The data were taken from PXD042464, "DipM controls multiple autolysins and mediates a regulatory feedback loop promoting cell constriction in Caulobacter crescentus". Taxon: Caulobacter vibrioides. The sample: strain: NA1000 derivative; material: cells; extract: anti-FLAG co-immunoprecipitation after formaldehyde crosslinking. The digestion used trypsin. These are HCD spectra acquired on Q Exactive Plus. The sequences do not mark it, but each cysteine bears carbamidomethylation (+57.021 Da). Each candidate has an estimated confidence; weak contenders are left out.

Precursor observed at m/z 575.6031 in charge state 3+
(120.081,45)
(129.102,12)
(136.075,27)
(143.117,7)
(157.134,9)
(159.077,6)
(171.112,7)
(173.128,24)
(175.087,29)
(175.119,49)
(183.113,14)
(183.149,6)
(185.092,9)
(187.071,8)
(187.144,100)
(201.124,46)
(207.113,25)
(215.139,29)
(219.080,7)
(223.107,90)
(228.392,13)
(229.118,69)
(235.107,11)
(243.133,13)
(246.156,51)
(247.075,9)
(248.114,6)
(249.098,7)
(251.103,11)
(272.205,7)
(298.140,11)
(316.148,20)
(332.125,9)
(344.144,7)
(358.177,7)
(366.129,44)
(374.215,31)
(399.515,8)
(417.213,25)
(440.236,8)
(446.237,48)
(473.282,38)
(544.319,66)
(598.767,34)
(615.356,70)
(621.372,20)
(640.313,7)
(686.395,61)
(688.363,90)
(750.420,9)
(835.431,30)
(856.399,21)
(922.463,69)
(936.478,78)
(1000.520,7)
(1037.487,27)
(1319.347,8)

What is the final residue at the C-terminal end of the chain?
R, that is, arginine.

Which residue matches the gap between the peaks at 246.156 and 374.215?
The gap comes to 128.059. The residue that fits is glutamine (Q), residue mass 128.059.

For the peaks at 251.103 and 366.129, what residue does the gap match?
The gap is 115.026, which matches aspartate (D), residue mass 115.027.

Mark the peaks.
175.119  y1
246.156  y2
374.215  y3
473.282  y4
544.319  y5
615.356  y6
686.395  y7
1000.520  y10
251.103  b2
366.129  b3
223.107  a2
344.144  VED internal
136.075  immonium Y

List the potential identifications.
SYDMVEDAQAAAVQAR
ID confidence: 99%

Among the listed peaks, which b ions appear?
b2 and b3.

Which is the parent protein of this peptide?
Zinc metalloprotease (CCNA_02914, A0A0H3CAA6), residues 263 to 278.

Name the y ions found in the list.
y1, y2, y3, y4, y5, y6, y7 and y10.